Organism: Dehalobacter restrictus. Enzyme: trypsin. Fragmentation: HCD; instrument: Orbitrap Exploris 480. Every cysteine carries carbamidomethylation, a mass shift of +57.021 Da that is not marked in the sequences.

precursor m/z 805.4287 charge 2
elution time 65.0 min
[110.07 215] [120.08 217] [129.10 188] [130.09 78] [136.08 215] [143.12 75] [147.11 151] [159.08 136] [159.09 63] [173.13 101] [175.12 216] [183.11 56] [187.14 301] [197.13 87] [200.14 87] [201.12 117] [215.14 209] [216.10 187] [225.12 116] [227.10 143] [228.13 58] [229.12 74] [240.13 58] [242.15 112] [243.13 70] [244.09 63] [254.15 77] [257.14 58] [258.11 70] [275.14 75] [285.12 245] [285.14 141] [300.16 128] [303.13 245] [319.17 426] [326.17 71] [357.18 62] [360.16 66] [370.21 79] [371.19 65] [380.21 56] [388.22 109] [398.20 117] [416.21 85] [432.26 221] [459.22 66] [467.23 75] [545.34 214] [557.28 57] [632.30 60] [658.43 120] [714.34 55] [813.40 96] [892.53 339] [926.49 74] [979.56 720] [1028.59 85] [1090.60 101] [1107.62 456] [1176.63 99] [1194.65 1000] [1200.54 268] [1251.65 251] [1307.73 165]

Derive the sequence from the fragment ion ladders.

A neutral mass of 1608.843 Da follows from the precursor at m/z 805.4287 with charge 2+.

The y series is read from the C-terminus and starts from water plus a proton (19.018):
y1 175.12: +156.10 = R
y3 319.17: +144.05 = perhaps G + S (order unknown)
y4 432.26: +113.09 = L/I
y5 545.34: +113.08 = L/I
y6 658.43: +113.09 = L/I
y8 892.53: +234.10 = perhaps A + Y, or F + S, or H + P (order unknown)
y9 979.56: +87.03 = S
y10 1107.62: +128.06 = Q
y11 1194.65: +87.03 = S
y12 1307.73: +113.08 = L/I
How far from the last y ion to MH+? 302.12 = residues left unassigned

With a proton (1.007) as the starting point, the b ladder from the N-terminus reads:
b2 159.08: +158.07 = perhaps A + S, or G + T (order unknown)
b3 216.10: +57.02 = G
b4 303.13: +87.03 = S
b5 416.21: +113.08 = L/I

That gives <158.07>GSLSQS<234.10>LLL<144.05>R; these steps do not settle the rest. Leu and Ile weigh the same, so both are written L.

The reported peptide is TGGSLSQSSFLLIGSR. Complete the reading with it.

Gap 158.07 -> TG (158.069)
Gap 234.10 -> SF (234.100)
Gap 144.05 -> GS (144.053)
Total: 1608.847 Da calculated, 1608.843 Da from the precursor.

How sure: very strong, 99%
Peak assignments: [(120.08, "imm(F)"), (159.08, "b2+"), (173.13, "int(SL-CO)"), (175.12, "y1+"), (183.11, "int(SL-H2O)"), (201.12, "int(SL)"), (216.10, "b3+"), (275.14, "a4+"), (285.12, "b4-H2O+"), (303.13, "b4+"), (319.17, "y3+"), (388.22, "a5+"), (398.20, "b5-H2O+"), (416.21, "b5+"), (432.26, "y4+"), (545.34, "y5+"), (658.43, "y6+"), (892.53, "y8+"), (979.56, "y9+"), (1090.60, "y10-NH3+"), (1107.62, "y10+"), (1176.63, "y11-H2O+"), (1194.65, "y11+"), (1307.73, "y12+")]